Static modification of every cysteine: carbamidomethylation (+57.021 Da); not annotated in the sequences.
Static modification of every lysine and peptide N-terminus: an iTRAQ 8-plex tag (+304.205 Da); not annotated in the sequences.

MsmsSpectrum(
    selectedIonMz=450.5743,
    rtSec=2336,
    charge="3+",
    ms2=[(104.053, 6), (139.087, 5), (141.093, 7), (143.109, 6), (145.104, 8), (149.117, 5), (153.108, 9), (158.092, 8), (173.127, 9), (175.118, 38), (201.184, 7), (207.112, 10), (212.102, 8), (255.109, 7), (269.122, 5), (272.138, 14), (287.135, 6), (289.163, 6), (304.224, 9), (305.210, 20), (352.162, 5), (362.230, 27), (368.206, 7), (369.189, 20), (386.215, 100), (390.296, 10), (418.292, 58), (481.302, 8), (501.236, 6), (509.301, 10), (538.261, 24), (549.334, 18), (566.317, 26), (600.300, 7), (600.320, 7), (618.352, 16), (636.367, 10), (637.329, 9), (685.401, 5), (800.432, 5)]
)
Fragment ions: y1 (175.118) | y4 (538.261) | y5 (637.329) | b1 (362.230) | b2 (509.301) | b3 (566.317) | y1-NH3 (158.092) | y2-NH3 (287.135) | a2 (481.302) | internal-FGF (352.162) | whole tag (305.210)
Call: GFGFVSFER (very strong, 99%)
Modified residues: only the fixed ones | Elemental formula: C57[13C]7H92N15[15N]O16 | Calculated monoisotopic mass: 1348.7082 Da | Share of listed intensity explained: 32% | Backbone bonds with an ion: 6 of 8 | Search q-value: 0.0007 | Protein: Polyadenylate-binding protein (PABPC1, A0ABI7ZEA1) | Residues: 232-240

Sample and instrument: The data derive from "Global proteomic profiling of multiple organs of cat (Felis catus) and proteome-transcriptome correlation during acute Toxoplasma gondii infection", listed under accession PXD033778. The sample derives from Felis catus. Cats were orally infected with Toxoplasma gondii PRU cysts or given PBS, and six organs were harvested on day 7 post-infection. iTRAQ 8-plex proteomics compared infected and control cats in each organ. The digesting enzyme was trypsin. Measured on TripleTOF 5600.